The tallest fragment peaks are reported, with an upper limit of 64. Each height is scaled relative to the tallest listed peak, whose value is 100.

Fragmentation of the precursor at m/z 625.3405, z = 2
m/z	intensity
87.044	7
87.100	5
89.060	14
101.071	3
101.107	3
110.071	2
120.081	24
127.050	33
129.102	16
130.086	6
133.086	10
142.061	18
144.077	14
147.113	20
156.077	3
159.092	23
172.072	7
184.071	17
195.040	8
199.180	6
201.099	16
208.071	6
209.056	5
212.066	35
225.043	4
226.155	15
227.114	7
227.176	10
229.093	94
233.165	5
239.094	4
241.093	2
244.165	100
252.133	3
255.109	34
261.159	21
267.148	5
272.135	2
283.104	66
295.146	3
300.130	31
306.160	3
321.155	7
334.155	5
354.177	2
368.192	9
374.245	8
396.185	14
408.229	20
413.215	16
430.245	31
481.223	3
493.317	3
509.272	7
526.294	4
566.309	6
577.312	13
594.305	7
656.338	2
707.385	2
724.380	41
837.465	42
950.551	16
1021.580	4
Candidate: (+57.02)-NGAILFFWPK 0.60
Neutral mass: 1248.666 Da
Ion assignments: 147.113 y1 +K, 244.165 y2 +P, 430.245 y3 +W, 577.312 y4 +F, 724.380 y5 +F, 837.465 y6 +L, 950.551 y7 +I, 1021.580 y8 +A, 172.072 b1 +(+57.02)-N, 229.093 b2 +G, 300.130 b3 +A, 413.215 b4 +I, 526.294 b5 +L, 129.102 y1-H2O, 130.086 y1-NH3, 226.155 y2-H2O, 354.177 y5-NH3(2+), 212.066 b2-NH3, 283.104 b3-NH3, 396.185 b4-NH3, 509.272 b5-NH3, 656.338 b6-NH3, 144.077 a1, 201.099 a2, 272.135 a3, 199.180 internal IL-CO, 227.176 internal IL, 233.165 internal LF-CO, 261.159 internal LF, 267.148 internal FF-CO, 295.146 internal FF, 306.160 internal FW-CO, 334.155 internal FW, 374.245 internal ILF, 408.229 internal LFF, 481.223 internal FFW, 594.305 internal LFFW, 101.107 imm. K, 120.081 imm. F, 159.092 imm. W

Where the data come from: Sample conditions: organism: Helicobacter pylori. Digestion of the proteins employed trypsin.